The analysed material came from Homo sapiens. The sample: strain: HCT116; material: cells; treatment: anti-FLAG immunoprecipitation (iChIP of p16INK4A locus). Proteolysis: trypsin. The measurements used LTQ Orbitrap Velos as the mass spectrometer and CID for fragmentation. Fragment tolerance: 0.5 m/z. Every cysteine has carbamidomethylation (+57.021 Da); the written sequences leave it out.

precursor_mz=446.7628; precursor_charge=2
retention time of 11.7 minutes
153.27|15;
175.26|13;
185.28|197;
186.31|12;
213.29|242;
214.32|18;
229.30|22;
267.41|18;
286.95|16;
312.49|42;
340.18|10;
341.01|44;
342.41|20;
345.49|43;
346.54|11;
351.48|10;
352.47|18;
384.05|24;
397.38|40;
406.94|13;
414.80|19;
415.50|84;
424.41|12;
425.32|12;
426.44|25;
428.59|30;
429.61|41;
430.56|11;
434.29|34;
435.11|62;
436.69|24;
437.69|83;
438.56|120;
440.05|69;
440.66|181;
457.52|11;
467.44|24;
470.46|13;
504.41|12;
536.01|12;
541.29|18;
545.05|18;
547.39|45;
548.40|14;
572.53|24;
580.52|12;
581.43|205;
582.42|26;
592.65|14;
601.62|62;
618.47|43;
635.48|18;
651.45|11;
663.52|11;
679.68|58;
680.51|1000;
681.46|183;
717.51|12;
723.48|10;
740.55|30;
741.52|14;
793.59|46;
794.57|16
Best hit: VLVNDAQK[Label:13C(6)]
Probability: 99%
Not ruled out: none found
Molecular formula: C32[13C]6H67N11O13 | Calculated monoisotopic mass: 891.5121 Da | Error: -1.2 ppm | Intensity explained: 62% | Cleavages seen: 5 of 7 | Protein's organism: Homo sapiens | Observed mass: 891.511 Da | Stretches of unproven order: D5-Q7
Assigned peaks:
m/z 185.28: a2
m/z 213.29: b2
m/z 312.49: b3
m/z 341.01: y6^2+
m/z 397.38: y7^2+
m/z 426.44: b4
m/z 437.69: p-18^2+
m/z 467.44: y4
m/z 581.43: y5
m/z 582.42: y5 iso1
m/z 680.51: y6
m/z 681.46: y6 iso1
m/z 740.55: b7
m/z 741.52: b7 iso1
m/z 793.59: y7
m/z 794.57: y7 iso1